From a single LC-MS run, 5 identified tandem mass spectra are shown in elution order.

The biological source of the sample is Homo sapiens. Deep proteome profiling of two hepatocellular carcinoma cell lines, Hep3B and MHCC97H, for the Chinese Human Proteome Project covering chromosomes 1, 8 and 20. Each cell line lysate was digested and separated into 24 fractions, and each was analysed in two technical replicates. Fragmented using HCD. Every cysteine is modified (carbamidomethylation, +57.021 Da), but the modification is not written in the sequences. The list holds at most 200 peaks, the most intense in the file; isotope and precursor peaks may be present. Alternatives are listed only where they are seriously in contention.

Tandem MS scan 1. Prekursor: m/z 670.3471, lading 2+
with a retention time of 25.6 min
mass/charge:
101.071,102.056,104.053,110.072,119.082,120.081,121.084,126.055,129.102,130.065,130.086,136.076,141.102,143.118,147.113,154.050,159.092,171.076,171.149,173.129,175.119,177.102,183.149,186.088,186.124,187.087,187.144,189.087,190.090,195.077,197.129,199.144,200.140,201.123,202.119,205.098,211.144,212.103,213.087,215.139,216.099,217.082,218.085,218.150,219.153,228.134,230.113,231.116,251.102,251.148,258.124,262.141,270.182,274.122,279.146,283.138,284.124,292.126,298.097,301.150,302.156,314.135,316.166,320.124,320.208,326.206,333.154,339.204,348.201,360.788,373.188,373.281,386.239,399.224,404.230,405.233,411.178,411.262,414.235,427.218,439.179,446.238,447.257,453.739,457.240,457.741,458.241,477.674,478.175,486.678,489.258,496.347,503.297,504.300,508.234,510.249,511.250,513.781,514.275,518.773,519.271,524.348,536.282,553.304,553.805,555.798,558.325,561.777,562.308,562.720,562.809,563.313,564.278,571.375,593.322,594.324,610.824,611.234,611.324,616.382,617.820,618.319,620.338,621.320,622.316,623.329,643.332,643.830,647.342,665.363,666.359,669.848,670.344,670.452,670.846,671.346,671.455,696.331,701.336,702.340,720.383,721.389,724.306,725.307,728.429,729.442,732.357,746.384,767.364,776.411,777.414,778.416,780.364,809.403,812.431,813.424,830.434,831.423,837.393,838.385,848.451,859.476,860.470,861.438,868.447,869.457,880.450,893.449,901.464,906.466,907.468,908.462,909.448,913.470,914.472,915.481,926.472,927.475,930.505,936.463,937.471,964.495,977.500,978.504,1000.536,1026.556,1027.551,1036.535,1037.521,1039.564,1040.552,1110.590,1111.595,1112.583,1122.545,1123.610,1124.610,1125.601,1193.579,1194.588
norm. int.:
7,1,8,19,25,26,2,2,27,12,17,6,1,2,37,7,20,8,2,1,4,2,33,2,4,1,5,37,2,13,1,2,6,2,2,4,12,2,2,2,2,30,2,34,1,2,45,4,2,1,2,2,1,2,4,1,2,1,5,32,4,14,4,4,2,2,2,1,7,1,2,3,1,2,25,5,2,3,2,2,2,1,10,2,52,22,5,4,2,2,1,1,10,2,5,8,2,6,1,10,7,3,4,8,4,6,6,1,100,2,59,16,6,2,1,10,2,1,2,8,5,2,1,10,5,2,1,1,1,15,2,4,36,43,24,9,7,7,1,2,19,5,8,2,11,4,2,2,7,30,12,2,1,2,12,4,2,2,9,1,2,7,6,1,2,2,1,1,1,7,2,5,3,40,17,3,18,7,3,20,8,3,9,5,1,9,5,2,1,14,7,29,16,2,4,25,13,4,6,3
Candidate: SEPIHCIVWAK (confidence 0.99)
Protein's organism: Homo sapiens
Neutral mass: 1338.680 Da
Interpreted peaks:
102.056	immonium E
110.072	immonium H
129.102	y1-H2O
130.086	y1-NH3
147.113	y1
159.092	immonium W
183.149	int. PI-CO
189.087	a2
190.090	a2 13C
200.140	y2-H2O
201.123	y2-NH3
211.144	int. PI
217.082	b2
218.085	b2 13C
218.150	y2
219.153	y2 13C
251.148	int. IH
258.124	int. WA
274.122	int. CI
298.097	int. HC
314.135	b3
348.201	int. PIH
373.188	int. CIV
399.224	a4
404.230	y3
405.233	y3 13C
411.178	int. IHC
427.218	b4
457.240	y7^2
457.741	y7^2 13C
458.241	y7^2 13C2
503.297	y4
504.300	y4 13C
508.234	int. PIHC
510.249	int. HCIV
511.250	int. HCIV 13C
513.781	y8^2
536.282	a5
561.777	b9^2
562.308	y9^2
562.809	y9^2 13C
563.313	y9^2 13C2
564.278	b5
616.382	y5
617.820	y10-H2O^2
618.319	y10-H2O^2 13C
621.320	int. PIHCI
670.344	precursor^2
670.846	precursor^2 13C
671.346	precursor^2 13C2
720.383	int. PIHCIV
721.389	int. PIHCIV 13C
724.306	b6
725.307	b6 13C
776.411	y6
777.414	y6 13C
778.416	y6 13C2
809.403	a7
837.393	b7
908.462	a8
913.470	y7
914.472	y7 13C
915.481	y7 13C2
936.463	b8
937.471	b8 13C
1026.556	y8
1027.551	y8 13C
1122.545	b9
1123.610	y9
1124.610	y9 13C
1193.579	b10
1194.588	b10 13C

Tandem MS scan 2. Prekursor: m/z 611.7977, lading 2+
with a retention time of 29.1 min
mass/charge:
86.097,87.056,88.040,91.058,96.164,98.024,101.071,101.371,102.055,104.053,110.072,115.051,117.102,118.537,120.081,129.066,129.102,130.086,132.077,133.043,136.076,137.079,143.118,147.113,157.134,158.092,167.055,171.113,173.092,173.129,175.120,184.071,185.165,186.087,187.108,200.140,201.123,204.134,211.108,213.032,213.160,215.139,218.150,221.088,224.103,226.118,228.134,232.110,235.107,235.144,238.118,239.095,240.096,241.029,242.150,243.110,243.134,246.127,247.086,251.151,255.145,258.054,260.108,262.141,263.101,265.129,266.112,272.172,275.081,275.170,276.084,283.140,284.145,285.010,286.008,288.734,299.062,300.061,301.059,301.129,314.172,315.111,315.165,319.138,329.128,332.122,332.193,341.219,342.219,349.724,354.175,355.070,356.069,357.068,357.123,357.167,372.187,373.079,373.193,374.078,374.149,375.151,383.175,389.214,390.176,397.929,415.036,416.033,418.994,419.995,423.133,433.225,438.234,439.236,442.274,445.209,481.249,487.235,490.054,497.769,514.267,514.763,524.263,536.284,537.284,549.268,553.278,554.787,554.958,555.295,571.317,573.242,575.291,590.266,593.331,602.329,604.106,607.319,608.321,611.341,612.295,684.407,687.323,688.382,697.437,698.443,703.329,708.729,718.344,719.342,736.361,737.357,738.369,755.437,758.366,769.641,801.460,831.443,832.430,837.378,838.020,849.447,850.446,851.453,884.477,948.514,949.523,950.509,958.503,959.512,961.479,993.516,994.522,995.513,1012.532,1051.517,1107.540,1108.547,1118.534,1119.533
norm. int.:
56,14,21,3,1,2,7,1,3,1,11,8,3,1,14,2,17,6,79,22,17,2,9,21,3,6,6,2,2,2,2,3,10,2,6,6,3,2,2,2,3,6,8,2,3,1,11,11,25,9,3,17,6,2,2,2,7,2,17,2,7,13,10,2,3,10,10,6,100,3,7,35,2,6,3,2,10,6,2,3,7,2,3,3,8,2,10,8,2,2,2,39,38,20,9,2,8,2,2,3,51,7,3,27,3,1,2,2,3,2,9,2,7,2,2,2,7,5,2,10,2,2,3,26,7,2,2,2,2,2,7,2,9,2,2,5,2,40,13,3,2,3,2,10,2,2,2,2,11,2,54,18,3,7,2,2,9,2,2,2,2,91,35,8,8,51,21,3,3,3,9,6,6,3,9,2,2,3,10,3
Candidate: NCVLEAFGNAK (confidence 0.99)
Protein's organism: Homo sapiens
Neutral mass: 1221.581 Da
Interpreted peaks:
86.097	immonium L/I
87.056	a1
102.055	immonium E
120.081	immonium F
129.102	y1-H2O
130.086	y1-NH3
133.043	immonium C(cam)
147.113	y1
158.092	int. NA-CO
185.165	int. VL-CO
186.087	int. NA
200.140	y2-H2O
201.123	y2-NH3
213.160	int. VL
215.139	int. LE-CO
218.150	y2
232.110	int. CV-CO
243.110	int. GNA
243.134	int. LE
247.086	a2
258.054	b2-NH3
260.108	int. CV
275.081	b2
276.084	b2 13C
314.172	int. LEA
315.165	y3-NH3
319.138	int. FGN
332.193	y3
357.123	b3-NH3
372.187	y4-NH3
373.193	int. CVL
374.149	b3
375.151	b3 13C
389.214	y4
390.176	int. AFGN
487.235	b4
536.284	y5
537.284	y5 13C
607.319	y6
608.321	y6 13C
736.361	y7
831.443	y8-H2O
849.447	y8
850.446	y8 13C
851.453	y8 13C2
948.514	y9
949.523	y9 13C
1108.547	y10

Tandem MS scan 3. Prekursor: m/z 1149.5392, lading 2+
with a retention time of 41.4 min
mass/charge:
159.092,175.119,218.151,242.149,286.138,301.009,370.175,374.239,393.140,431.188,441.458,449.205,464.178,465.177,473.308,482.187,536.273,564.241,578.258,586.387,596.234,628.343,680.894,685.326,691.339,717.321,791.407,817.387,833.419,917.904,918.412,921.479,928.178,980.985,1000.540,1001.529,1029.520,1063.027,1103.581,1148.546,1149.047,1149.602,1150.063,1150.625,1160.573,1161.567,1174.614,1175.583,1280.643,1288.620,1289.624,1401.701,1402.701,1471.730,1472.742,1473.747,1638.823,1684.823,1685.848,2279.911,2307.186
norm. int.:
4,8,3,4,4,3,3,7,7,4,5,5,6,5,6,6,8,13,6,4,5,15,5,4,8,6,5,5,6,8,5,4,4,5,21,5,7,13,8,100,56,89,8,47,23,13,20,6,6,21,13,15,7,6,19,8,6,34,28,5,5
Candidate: EPDSANPDALQCPIVLCGWR (confidence 0.90)
Protein's organism: Homo sapiens
Neutral mass: 2297.064 Da
Interpreted peaks:
159.092	immonium W
175.119	y1
370.175	int. SANP
482.187	b5-H2O
578.258	y4
596.234	b6-H2O
691.339	y5
1000.540	y8
1160.573	y9
1161.567	y9 13C
1288.620	y10
1289.624	y10 13C
1401.701	y11
1402.701	y11 13C
1472.742	y12
1473.747	y12 13C
1684.823	y14

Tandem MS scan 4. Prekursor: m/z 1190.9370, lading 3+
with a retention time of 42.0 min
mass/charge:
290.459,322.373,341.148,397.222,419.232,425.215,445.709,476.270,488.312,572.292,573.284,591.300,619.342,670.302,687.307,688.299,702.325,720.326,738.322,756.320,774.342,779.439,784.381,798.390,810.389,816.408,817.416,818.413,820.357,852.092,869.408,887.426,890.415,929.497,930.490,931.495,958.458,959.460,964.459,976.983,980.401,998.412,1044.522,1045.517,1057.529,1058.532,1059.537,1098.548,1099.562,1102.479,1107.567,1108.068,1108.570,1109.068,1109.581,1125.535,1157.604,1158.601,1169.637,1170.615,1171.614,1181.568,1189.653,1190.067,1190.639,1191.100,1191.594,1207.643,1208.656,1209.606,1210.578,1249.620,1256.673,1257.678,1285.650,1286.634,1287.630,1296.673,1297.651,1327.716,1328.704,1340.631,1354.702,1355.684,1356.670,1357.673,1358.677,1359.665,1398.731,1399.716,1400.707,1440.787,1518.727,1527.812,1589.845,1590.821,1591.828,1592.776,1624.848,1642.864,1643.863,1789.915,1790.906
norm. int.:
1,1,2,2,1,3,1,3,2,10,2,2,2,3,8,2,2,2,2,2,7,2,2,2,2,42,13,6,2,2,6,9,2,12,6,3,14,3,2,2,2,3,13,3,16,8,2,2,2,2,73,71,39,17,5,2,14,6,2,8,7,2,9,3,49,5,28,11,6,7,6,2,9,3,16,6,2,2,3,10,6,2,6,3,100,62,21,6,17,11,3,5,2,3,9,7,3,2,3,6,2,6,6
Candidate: (carb)-KPTSDKPGSPYRSVTHFDSLAVIDIPGADTLDK (confidence 0.90)
Protein's organism: Homo sapiens
Neutral mass: 3569.789 Da
Interpreted peaks:
341.148	int. PGAD
425.215	int. SVTH
476.270	y4
573.284	y5-H2O
591.300	y5
702.325	y7-NH3
798.390	y8-H2O
816.408	y8
817.416	y8 13C
818.413	y8 13C2
929.497	y9
1044.522	y10
1045.517	y10 13C
1098.548	y21-H2O^2
1107.567	y21^2
1108.068	y21^2 13C
1108.570	y21^2 13C2
1109.068	y21^2 13C3
1157.604	y11
1158.601	y11 13C
1256.673	y12
1257.678	y12 13C
1327.716	y13
1440.787	y14
1527.812	y15
1592.776	y30-NH3^2
1624.848	y16-H2O
1642.864	y16
1643.863	y16 13C
1789.915	y17
1790.906	y17 13C

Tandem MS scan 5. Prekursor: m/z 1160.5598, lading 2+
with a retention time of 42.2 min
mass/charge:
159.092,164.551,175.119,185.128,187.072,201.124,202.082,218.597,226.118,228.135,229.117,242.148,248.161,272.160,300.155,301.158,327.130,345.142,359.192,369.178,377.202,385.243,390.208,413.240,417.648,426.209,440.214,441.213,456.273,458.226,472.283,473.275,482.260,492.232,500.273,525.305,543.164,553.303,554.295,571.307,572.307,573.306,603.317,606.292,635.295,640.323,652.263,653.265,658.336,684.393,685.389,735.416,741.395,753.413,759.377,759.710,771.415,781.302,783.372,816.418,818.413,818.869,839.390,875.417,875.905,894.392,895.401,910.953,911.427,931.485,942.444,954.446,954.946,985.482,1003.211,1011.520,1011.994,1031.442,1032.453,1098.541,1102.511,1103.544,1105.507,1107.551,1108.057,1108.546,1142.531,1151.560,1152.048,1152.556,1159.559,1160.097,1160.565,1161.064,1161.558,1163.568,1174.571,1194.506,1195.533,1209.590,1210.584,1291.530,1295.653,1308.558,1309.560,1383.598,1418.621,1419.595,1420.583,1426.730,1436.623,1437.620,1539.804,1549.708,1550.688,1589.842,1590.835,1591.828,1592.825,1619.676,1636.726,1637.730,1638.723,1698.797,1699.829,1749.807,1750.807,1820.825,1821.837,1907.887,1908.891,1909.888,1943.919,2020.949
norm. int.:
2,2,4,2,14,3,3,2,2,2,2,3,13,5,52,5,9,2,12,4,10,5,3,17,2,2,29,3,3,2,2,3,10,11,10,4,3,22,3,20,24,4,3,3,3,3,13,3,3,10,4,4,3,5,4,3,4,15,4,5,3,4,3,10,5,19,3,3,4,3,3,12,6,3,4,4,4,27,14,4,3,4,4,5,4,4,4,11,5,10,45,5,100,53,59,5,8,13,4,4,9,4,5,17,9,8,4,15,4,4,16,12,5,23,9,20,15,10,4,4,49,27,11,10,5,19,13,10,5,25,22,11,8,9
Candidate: DALLSALSIQNYHLECN(deam)ETK (confidence 0.99)
Protein's organism: Homo sapiens
Neutral mass: 2319.105 Da
Interpreted peaks:
185.128	int. AL
187.072	b2
201.124	int. LS
242.148	int. IQ
248.161	y2
272.160	a3
300.155	b3
301.158	b3 13C
359.192	y3-H2O
377.202	y3
385.243	a4
413.240	b4
482.260	b5-H2O
492.232	y4
500.273	b5
553.303	b6-H2O
571.307	b6
652.263	y5
653.265	y5 13C
684.393	b7
753.413	b8-H2O
771.415	b8
781.302	y6
818.869	y13^2
875.417	y14^2
894.392	y7
895.401	y7 13C
954.446	y16^2
954.946	y16^2 13C
1031.442	y8
1032.453	y8 13C
1151.560	precursor-H2O^2
1152.048	precursor-NH3^2
1152.556	precursor-NH3^2 13C
1160.565	precursor^2
1161.064	precursor^2 13C
1161.558	precursor^2 13C2
1194.506	y9
1291.530	y10-NH3
1308.558	y10
1309.560	y10 13C
1418.621	y11-H2O
1419.595	y11-NH3
1426.730	b13
1436.623	y11
1437.620	y11 13C
1539.804	b14
1549.708	y12
1619.676	y13-NH3
1636.726	y13
1637.730	y13 13C
1638.723	y13 13C2
1749.807	y14
1750.807	y14 13C
1820.825	y15
1821.837	y15 13C
1907.887	y16
1908.891	y16 13C
1909.888	y16 13C2
1943.919	b17
2020.949	y17